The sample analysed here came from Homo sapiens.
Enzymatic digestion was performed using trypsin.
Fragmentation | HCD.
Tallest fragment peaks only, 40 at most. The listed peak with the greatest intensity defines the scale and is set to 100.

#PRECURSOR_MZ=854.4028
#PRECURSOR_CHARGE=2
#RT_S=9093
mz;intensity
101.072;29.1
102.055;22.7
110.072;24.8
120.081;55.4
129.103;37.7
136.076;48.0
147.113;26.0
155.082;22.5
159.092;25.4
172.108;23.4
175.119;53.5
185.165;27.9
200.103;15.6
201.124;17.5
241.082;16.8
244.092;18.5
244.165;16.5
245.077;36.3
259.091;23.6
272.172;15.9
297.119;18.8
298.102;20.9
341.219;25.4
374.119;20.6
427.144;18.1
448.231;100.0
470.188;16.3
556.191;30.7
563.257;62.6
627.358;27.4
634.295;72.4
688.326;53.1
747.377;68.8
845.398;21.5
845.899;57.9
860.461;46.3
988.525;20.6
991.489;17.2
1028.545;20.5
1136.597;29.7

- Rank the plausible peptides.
  QADEEFQILAN[Deamidated]SWR
Reliability: 0.99

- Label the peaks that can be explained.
  - 175.119: y1
- 448.231: y3
- 563.257: y4
- 634.295: y5
- 747.377: y6
- 860.461: y7
- 988.525: y8
- 200.103: b2
- 297.119: b3-H2O
- 298.102: b3-NH3
- 427.144: b4-NH3
- 556.191: b5-NH3
- 101.072: a1
- 172.108: a2
- 845.398: prec-H2O^2
- 845.899: prec-NH3^2
- 241.082: int(EE-H2O)
- 245.077: int(DE)
- 259.091: int(EE)
- 374.119: int(DEE)
- 102.055: imm E
- 120.081: imm F
- 159.092: imm W

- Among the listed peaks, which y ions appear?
  y1, y3, y4, y5, y6, y7 and y8.

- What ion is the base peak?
  m/z 448.231: y3, the last 3 residues (SWR), charge 1+.

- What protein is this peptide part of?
  Dolichyl-diphosphooligosaccharide--protein glycosyltransferase subunit MAGT1 (MAGT1, Q9H0U3), residues 92 to 105.

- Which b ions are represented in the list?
  b2.